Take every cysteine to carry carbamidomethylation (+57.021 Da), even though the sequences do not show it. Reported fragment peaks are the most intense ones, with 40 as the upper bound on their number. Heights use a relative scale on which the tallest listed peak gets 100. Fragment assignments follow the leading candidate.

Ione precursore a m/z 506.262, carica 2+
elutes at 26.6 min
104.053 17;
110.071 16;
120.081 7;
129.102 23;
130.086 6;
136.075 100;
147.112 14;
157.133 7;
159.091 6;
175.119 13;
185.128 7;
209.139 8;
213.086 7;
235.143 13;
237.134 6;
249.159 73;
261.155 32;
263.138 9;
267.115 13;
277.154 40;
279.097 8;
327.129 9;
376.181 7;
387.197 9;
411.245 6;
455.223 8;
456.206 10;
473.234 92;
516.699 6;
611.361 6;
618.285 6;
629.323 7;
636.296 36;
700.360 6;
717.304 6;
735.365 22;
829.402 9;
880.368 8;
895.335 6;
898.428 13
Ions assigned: {"y1 +K": 147.11, "y2 +N": 261.16, "y3 +D": 376.18, "y4 +P": 473.23, "y5 +Y": 636.30, "y6 +V": 735.37, "y7 +Y": 898.43, "b2 +IY": 277.15, "y1-H2O": 129.10, "y1-NH3": 130.09, "y4-H2O": 455.22, "y4-NH3": 456.21, "y5-H2O": 618.29, "a2": 249.16, "int(PD)": 213.09, "int(YV-CO)": 235.14, "int(YV)": 263.14, "int(PDN)": 327.13, "immonium Y": 136.08}
Peptide: IYVYPDNK
Probability correct: 0.99
Not ruled out: none found
Mods: none | Molecular formula: C48H70N10O14 | Matched intensity: 74% | Backbone bonds with an ion: 7 of 7 | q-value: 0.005 | Cleavage: one end was not made by the enzyme | Residues whose order the peaks leave open: none

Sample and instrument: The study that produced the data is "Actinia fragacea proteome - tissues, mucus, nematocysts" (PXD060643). The biological material was derived from Actinia fragacea. Recorded for this sample: material: nematocysts; extract: SDT buffer protein extract, trypsin digest. Proteins were subjected to digestion with trypsin. Spectra were acquired on Q Exactive HF.